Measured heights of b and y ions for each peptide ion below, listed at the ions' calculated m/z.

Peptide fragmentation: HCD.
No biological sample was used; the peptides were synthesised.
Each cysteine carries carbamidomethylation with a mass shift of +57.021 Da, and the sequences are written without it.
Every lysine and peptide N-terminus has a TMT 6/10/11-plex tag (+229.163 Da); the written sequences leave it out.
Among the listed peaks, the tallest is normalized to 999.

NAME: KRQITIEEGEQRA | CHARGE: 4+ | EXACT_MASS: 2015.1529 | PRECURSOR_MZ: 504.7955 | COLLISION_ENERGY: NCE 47
• [374.215] 999 y3
• [560.279] 830 y5
• [372.268] 605 b2(2+)
• [543.363] 520 b5(2+)
• [689.321] 408 y6
• [362.578] 380 b5(3+)
• [291.201] 366 b3(3+)
• [436.298] 295 b3(2+)
• [818.364] 253 y7
• [492.840] 239 b4(2+)
• [248.515] 211 b2(3+)
• [400.273] 211 b6(3+)
• [443.287] 197 b7(3+)
• [664.427] 197 b7(2+)
• [246.156] 183 y2
• [328.895] 169 b4(3+)
• [503.257] 141 y4
• [599.905] 113 b6(2+)
• [294.218] 98 b1(2+)
• [505.308] 70 b9(3+)
• [728.948] 56 b8(2+)
• [757.459] 56 b9(2+)
• [931.448] 56 y8
• [486.301] 42 b8(3+)
• [1032.496] 42 y9

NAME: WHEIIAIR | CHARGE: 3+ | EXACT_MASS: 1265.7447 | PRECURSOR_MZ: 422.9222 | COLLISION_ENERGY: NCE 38
• [472.324] 999 y4
• [277.158] 839 b2(2+)
• [553.308] 729 b2
• [175.119] 689 y1
• [341.679] 689 b3(2+)
• [359.240] 689 y3
• [416.250] 490 b1
• [585.408] 420 y5
• [682.351] 260 b3
• [714.451] 190 y6
• [288.203] 150 y2
• [398.221] 110 b4(2+)
• [236.666] 20 y4(2+)
• [426.259] 20 y7(2+)
• [795.435] 20 b4
• [454.763] 10 b5(2+)

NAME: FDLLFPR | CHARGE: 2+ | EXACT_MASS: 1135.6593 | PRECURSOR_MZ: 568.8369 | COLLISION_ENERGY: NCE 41
• [492.266] 999 b2
• [605.350] 969 b3
• [645.408] 739 y5
• [718.434] 739 b4
• [175.119] 480 y1
• [272.172] 320 y2
• [532.324] 170 y4
• [865.502] 140 b5
• [377.239] 110 b1
• [419.240] 100 y3
• [760.435] 90 y6

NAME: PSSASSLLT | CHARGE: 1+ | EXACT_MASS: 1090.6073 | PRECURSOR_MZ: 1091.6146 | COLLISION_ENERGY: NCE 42
• [501.287] 999 b3
• [659.356] 979 b5
• [746.388] 829 b6
• [572.324] 699 b4
• [414.255] 649 b2
• [859.472] 150 b7
• [327.223] 40 b1
• [972.556] 30 b8

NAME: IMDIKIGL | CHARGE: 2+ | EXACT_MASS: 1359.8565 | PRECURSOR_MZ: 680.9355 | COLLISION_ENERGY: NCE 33
• [589.322] 999 b3
• [586.878] 809 b6(2+)
• [530.335] 709 b5(2+)
• [772.549] 709 y5
• [615.388] 699 b7(2+)
• [343.254] 529 b1
• [1018.617] 480 y7
• [659.465] 210 y4
• [474.295] 180 b2
• [702.406] 170 b4
• [887.576] 140 y6

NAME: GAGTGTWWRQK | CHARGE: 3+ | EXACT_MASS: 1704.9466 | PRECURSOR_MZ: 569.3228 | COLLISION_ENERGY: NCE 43
• [674.367] 999 b6
• [504.334] 839 y2
• [376.276] 829 y1
• [573.319] 659 b5
• [516.298] 340 b4
• [860.446] 330 b7
• [415.250] 290 b3
• [287.192] 280 b1
• [358.229] 270 b2
• [601.817] 150 b9(2+)
• [516.801] 110 y5(2+)
• [423.761] 90 y4(2+)
• [595.835] 90 y7(2+)
• [660.435] 70 y3
• [710.388] 70 y10(2+)
• [846.515] 50 y4

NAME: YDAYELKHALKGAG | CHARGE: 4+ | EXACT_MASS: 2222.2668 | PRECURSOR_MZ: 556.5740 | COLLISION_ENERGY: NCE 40
• [671.376] 999 b7(2+)
• [579.298] 480 b3
• [674.440] 380 y5
• [508.260] 370 b2
• [561.356] 340 y4
• [871.404] 320 b5
• [745.477] 300 y6
• [742.361] 230 b4
• [493.606] 190 b8(3+)
• [517.285] 110 b9(3+)
• [620.401] 110 y8(2+)
• [882.536] 90 y7
• [441.772] 80 y7(2+)
• [393.234] 70 b1
• [739.906] 70 b8(2+)
• [676.943] 60 y9(2+)
• [741.464] 50 y10(2+)
• [984.488] 50 b6
• [554.980] 40 b10(3+)
• [775.424] 30 b9(2+)
• [451.631] 20 y9(3+)
• [822.995] 20 y11(2+)
• [916.028] 20 y13(2+)
• [413.936] 10 y8(3+)
• [831.966] 10 b10(2+)

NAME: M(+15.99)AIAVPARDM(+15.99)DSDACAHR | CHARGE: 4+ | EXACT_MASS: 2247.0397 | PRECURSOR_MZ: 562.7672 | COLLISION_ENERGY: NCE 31
• [759.315] 999 y13(2+)
• [632.364] 569 b4
• [506.546] 180 y13(3+)
• [561.327] 180 b3
• [448.243] 150 b2
• [844.367] 150 y15(2+)
• [543.246] 110 y4
• [614.283] 100 y5
• [731.432] 100 b5
• [817.889] 100 b13(2+)
• [383.215] 90 y3
• [175.119] 80 y1
• [307.645] 70 y5(2+)
• [808.849] 70 y14(2+)
• [729.310] 50 y6
• [312.178] 40 y2
• [377.206] 40 b1
• [816.342] 40 y7
• [853.408] 40 b14(2+)
• [272.126] 30 y4(2+)
• [710.788] 30 y12(2+)
• [716.860] 30 b11(2+)
• [408.674] 20 y7(2+)

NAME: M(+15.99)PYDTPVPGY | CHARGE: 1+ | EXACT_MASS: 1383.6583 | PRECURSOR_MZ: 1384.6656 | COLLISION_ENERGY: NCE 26
• [1049.517] 999 b7
• [752.349] 639 b4
• [853.396] 559 b5
• [1008.467] 400 y9
• [377.206] 210 b1
• [336.155] 120 y3
• [637.322] 80 b3
• [1203.592] 60 b9
• [532.277] 50 y5
• [633.324] 40 y6
• [950.449] 40 b6
• [474.258] 10 b2

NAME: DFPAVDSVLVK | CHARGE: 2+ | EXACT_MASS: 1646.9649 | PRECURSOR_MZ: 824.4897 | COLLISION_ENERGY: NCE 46
• [345.197] 999 b1
• [492.266] 320 b2
• [376.276] 270 y1
• [660.355] 200 b4
• [874.451] 180 b6
• [475.344] 130 y2
• [589.318] 130 b3
• [588.428] 100 y3
• [961.483] 90 b7
• [759.424] 60 b5
• [774.529] 40 y5
• [687.497] 20 y4
• [889.556] 20 y6
• [1060.551] 20 b8

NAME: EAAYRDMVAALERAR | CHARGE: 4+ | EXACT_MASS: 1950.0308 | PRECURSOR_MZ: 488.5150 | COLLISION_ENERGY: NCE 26
• [654.334] 999 b10(2+)
• [484.258] 869 y12(3+)
• [566.301] 869 y10(2+)
• [531.616] 819 y14(3+)
• [618.816] 789 b9(2+)
• [508.787] 759 y9(2+)
• [501.287] 699 b3
• [201.632] 669 y3(2+)
• [468.243] 669 b6(2+)
• [592.980] 579 b14(3+)
• [583.297] 529 b8(2+)
• [410.729] 380 b5(2+)
• [443.267] 380 y8(2+)
• [569.301] 360 b13(3+)
• [175.119] 350 y1
• [775.398] 330 b12(2+)
• [533.763] 310 b7(2+)
• [393.733] 280 y7(2+)
• [359.213] 260 b1
• [430.250] 220 b2
• [664.350] 120 b4
• [246.156] 110 y2
• [358.214] 110 y6(2+)
• [710.876] 110 b11(2+)
• [266.154] 100 y4(2+)
• [531.300] 80 y4
• [322.696] 70 y5(2+)
• [429.903] 70 y11(3+)

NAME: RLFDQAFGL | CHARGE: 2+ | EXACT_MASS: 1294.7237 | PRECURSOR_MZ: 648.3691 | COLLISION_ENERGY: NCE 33
• [381.229] 999 b4(2+)
• [554.311] 709 b7(2+)
• [480.777] 599 b6(2+)
• [582.822] 460 b8(2+)
• [445.258] 350 b5(2+)
• [761.451] 300 b4
• [189.123] 230 y2
• [960.546] 220 b6
• [336.192] 160 y3
• [889.509] 90 b5
• [132.102] 80 y1
• [535.287] 70 y5
• [1107.615] 60 b7
• [386.271] 50 b1
• [646.424] 40 b3
• [1164.636] 30 b8
• [499.355] 20 b2
• [407.229] 10 y4